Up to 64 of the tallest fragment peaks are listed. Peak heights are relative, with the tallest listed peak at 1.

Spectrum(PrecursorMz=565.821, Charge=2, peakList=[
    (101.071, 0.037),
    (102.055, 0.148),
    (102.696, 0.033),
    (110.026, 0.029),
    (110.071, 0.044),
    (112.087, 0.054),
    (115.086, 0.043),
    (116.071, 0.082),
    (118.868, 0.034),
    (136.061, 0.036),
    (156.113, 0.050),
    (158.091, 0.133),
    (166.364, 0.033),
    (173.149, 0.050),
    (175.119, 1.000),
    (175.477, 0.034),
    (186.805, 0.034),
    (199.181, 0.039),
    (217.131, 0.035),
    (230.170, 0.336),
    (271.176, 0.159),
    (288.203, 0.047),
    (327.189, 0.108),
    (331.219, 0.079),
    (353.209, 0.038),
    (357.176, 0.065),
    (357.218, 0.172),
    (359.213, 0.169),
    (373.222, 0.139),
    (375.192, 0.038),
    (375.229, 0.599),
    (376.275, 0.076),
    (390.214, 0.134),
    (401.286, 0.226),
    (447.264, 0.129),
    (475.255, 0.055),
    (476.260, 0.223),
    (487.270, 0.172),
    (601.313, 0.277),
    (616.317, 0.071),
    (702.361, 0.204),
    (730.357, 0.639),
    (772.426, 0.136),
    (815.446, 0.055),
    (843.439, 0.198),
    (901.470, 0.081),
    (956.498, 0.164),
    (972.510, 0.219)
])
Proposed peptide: [TMT6plex]-EQNELIR, high
Modifications: a TMT 6/10/11-plex tag on the N-terminus | Chemical formula: C45[13C]4H84N13[15N]O16 | Theoretical neutral mass: 1129.6294 Da | Explained intensity: 59% | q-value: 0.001 | From protein: RUN and FYVE domain-containing protein 1 (RUFY1, Q96T51) | Protein's organism: Homo sapiens | Measured neutral mass: 1129.627 Da | Stretches of unproven order: none
Fragment matches: y_1 175.119; b_4 730.357; whole tag 230.170; b_3 601.313; y_3 401.286; a_4 702.361; b_5 843.439; b_2 487.270; b_1 359.213; y_2-NH3 271.176; imm E 102.055; y_6 772.426; y_1-NH3 158.091; a_1 331.219; internal NEL 357.176; a_5 815.446; imm R-NH3 112.087; y_2 288.203; imm Q 101.071

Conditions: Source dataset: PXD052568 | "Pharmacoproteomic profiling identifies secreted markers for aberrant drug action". The sample was obtained from Homo sapiens. Secretome or cell samples prepared by SP3 with trypsin/LysC digestion, TMT or TMTpro labelling, and high-pH reversed-phase fractionation. Nano-LC C18 (50 cm) separation, data-dependent HCD on Q Exactive or Orbitrap Fusion Lumos. Conditions of this sample: strain: HepaRG. Digestion enzyme: trypsin.